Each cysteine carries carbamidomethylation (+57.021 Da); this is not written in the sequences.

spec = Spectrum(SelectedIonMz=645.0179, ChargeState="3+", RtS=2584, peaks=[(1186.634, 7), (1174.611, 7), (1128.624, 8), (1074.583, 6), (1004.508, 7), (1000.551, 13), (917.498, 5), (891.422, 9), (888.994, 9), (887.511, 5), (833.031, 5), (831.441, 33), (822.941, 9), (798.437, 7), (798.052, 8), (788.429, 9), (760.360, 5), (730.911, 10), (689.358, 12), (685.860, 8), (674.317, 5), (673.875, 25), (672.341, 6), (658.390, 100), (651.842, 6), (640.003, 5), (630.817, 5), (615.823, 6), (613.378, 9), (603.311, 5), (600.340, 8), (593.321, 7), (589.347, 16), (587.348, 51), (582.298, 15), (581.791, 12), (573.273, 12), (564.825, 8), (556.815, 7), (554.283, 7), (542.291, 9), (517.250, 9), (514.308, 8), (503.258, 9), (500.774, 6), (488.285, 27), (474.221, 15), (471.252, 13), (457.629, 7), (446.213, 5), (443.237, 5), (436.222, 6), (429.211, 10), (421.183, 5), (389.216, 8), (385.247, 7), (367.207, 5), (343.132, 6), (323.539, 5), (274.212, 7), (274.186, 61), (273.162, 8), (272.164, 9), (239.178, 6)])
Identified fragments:
272.164,b3
274.186,y2
389.216,y3
429.211,int AKND
471.252,y4-NH3
474.221,b5
488.285,y4
500.774,y9^2+
564.825,y10^2+
573.273,b11-NH3^2+
581.791,b11^2+
582.298,b11^2+ 13C
587.348,y5
600.340,y11^2+
658.390,y6
673.875,y12^2+
822.941,y15-NH3^2+
831.441,y15^2+
1000.551,y9
1128.624,y10
Ranked matches:
- TGISDIFAKNDLAVVDVR (secure)
Modifications: none
Share of listed intensity explained: 59%
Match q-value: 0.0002
Observed mass: 1932.032 Da

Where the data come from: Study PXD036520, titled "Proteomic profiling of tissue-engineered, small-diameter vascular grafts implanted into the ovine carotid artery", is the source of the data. Organism(s): Ovis aries. The peptides come from proteins digested with trypsin. The peptides were measured on timsTOF Pro.